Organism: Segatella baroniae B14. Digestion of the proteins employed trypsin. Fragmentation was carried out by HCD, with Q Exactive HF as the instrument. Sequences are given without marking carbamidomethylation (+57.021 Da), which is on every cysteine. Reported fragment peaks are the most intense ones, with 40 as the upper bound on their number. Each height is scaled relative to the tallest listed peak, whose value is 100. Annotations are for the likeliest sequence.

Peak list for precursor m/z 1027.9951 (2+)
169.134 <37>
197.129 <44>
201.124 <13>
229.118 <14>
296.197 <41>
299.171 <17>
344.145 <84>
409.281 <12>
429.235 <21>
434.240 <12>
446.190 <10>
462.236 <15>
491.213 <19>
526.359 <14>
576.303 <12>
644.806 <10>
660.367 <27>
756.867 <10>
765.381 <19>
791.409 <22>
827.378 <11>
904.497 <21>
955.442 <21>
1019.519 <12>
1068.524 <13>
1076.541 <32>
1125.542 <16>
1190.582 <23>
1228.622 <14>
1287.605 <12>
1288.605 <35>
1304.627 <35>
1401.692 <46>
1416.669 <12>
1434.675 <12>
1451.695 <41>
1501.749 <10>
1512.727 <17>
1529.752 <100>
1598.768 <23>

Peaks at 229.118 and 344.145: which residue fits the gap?
The gap amounts to 115.027; the matching residue is aspartate (D) at residue mass 115.027.

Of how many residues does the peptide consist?
It contains 18 residues.

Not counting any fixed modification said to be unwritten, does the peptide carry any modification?
None to report.

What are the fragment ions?
344.145 b3; 1451.695 y13; 1304.627 y12; 1076.541 y10; 660.367 y6; 1598.768 y14; 1190.582 y11; 791.409 y7; 904.497 y8; 491.213 int DDIF; 299.171 int NAI; 229.118 b2; 201.124 a2; 1434.675 y13-NH3; 1019.519 y9; 1287.605 y12-NH3

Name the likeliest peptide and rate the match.
LDDIFFNNGDLMTNNAIK, 99%